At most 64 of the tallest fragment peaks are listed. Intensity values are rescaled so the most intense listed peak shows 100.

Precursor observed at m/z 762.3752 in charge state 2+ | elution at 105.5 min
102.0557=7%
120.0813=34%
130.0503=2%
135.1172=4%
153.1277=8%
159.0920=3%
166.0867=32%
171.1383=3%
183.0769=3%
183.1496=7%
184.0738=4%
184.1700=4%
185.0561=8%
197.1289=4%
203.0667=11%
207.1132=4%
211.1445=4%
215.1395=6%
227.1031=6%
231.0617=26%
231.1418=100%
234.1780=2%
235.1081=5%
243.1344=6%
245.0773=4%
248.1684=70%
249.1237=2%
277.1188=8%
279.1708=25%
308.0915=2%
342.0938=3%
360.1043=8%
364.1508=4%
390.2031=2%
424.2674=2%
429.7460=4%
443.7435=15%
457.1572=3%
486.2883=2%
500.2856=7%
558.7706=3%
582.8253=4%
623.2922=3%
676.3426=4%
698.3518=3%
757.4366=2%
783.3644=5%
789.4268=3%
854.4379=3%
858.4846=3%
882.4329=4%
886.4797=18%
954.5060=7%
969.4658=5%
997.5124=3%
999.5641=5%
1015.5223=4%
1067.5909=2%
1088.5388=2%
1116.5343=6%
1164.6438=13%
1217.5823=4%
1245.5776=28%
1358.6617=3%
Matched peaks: 166.09 (y1 +F) | 279.17 (y2 +L) | 954.51 (y8) | 1067.59 (y9 +L) | 1164.64 (y10 +P) | 582.83 (y10^2) | 231.06 (b2 +DD) | 360.10 (b3 +E) | 457.16 (b4 +P) | 783.36 (b7 +LGR) | 882.43 (b8 +V) | 969.47 (b9 +S) | 1116.53 (b10 +F) | 558.77 (b10^2) | 1245.58 (b11 +E) | 623.29 (b11^2) | 1358.66 (b12 +L) | 390.20 (y3-H2O) | 342.09 (b3-H2O) | 203.07 (a2) | 854.44 (a8) | 1088.54 (a10) | 1217.58 (a11) | 364.15 (int SFE) | 424.27 (int PLGR) | 102.06 (imm E) | 120.08 (imm F)
Peptide candidates:
1) DDEPLGRVSFELF | 99%
PTMs: none
Chemical formula: C69H102N16O23
Matched intensity: 42%
Taxon: Mus musculus
Residues the ladder does not order: G6-R7

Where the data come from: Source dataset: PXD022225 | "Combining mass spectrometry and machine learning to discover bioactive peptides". This sample is of Mus musculus origin. No digest: the peptides were measured without adding a protease. Tandem mass spectra were obtained by HCD.